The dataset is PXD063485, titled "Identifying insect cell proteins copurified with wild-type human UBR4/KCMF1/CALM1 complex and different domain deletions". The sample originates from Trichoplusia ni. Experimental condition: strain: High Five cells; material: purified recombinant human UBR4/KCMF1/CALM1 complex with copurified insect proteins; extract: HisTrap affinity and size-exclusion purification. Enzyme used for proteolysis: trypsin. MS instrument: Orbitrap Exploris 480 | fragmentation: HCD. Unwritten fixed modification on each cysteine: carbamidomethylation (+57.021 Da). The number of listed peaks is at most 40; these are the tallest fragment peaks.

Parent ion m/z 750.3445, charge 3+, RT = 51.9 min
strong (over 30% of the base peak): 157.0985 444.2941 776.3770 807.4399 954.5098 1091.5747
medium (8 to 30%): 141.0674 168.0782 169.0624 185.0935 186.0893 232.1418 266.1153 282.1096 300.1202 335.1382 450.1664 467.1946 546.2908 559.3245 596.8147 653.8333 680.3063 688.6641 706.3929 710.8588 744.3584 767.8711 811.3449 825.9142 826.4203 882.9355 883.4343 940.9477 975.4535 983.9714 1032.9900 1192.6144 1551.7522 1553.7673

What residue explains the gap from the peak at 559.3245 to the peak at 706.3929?
Taking the difference yields 147.0684, in agreement with phenylalanine (F), residue mass 147.0684.

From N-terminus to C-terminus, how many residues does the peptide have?
Length: 20 residues.

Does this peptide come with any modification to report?
No, nothing to report.

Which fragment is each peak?
y2 +GR at 232.1418 | y4 +LV at 444.2941 | y5 +D at 559.3245 | y6 +F at 706.3929 | y7 +T at 807.4399 | y8 +F at 954.5098 | y9 +H at 1091.5747 | y9++ at 546.2908 | y10 +T at 1192.6144 | y10++ at 596.8147 | y11++ +N at 653.8333 | y12++ +N at 710.8588 | y13 +M at 1551.7522 | y13++ at 776.3770 | y14++ +V at 825.9142 | y15++ +N at 882.9355 | y17++ +SD at 983.9714 | y18+++ +P at 688.6641 | b2 +QG at 186.0893 | y13-NH3++ at 767.8711 | y17-NH3++ at 975.4535 | b2-H2O at 168.0782 | b2-NH3 at 169.0624 | b3-NH3 at 266.1153 | b5-H2O at 467.1946 | b7-H2O at 680.3063 | b8-H2O at 811.3449 | prec-H2O+++ at 744.3584 | internal VG at 157.0985 | internal PS at 185.0935 | internal PSD-H2O at 282.1096 | internal PSD at 300.1202 | y15++ isotope at 883.4343

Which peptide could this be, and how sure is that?
QGPSDNVMNNTHFTFDLVGR
Reliability: strong